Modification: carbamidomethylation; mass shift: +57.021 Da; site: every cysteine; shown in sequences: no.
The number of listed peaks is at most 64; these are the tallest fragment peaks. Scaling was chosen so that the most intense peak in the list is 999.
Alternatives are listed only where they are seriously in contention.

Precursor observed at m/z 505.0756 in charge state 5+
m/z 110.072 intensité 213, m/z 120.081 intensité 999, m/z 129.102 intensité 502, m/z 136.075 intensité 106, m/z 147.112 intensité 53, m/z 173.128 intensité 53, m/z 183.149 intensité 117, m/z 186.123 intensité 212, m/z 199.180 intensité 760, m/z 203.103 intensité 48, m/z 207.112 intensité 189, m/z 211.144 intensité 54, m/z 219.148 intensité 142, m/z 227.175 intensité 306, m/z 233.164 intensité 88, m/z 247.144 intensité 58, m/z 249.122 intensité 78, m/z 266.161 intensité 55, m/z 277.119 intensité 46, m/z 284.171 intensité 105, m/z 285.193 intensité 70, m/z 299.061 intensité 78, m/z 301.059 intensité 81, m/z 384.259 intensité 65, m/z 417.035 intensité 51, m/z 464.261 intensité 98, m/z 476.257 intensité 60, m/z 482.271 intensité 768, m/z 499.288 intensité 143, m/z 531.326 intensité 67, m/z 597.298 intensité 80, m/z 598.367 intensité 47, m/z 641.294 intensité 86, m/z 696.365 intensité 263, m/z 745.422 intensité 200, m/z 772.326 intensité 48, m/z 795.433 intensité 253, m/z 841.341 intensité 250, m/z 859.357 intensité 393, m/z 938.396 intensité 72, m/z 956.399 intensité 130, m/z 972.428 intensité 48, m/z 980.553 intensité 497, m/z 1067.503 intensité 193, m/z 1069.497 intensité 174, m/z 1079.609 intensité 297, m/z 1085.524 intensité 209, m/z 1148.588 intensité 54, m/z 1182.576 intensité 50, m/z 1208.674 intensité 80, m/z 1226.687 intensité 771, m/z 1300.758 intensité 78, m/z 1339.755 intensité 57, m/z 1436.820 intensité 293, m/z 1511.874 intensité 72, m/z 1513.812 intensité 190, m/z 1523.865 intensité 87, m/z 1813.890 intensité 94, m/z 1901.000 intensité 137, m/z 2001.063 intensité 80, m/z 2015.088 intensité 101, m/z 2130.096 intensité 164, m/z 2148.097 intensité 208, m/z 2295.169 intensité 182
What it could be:
1. IIFEEHTQSPIFVGKVVDPTHK: 99%
Modified residues: none; Calculated monoisotopic mass: 2520.3377 Da; Error: +1.6 ppm; Neutral mass: 2520.342 Da; Stretches of unproven order: E4-Q8, G14-K15, P19-T20
Ion assignments: 147.112 [y1] | 284.171 [y2] | 482.271 [y4] | 597.298 [y5] | 696.365 [y6] | 795.433 [y7] | 980.553 [y9] | 1079.609 [y10] | 1226.687 [y11] | 1436.820 [y13] | 1523.865 [y14] | 2148.097 [y19] | 2295.169 [y20] | 227.175 [b2] | 1085.524 [b9] | 1182.576 [b10] | 129.102 [y1-H2O] | 266.161 [y2-H2O] | 464.261 [y4-H2O] | 1208.674 [y11-H2O] | 2001.063 [y18-H2O] | 2130.096 [y19-H2O] | 1067.503 [b9-H2O] | 199.180 [a2] | 183.149 [int. PI-CO] | 186.123 [int. GK] | 211.144 [int. PI] | 219.148 [int. FV-CO] | 247.144 [int. FV] | 249.122 [int. FE-CO] | 277.119 [int. FE] | 285.193 [int. VGK] | 384.259 [int. VGKV] | 110.072 [immonium H] | 120.081 [immonium F]

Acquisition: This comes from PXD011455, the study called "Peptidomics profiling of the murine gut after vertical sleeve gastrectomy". The sample was obtained from Mus musculus. Experimental condition: extract: 80% acetonitrile supernatant, HLB solid phase extraction, reduced and alkylated peptides. A protease was not used on the sample before the peptides were measured. What were the spectra measured on? Q Exactive.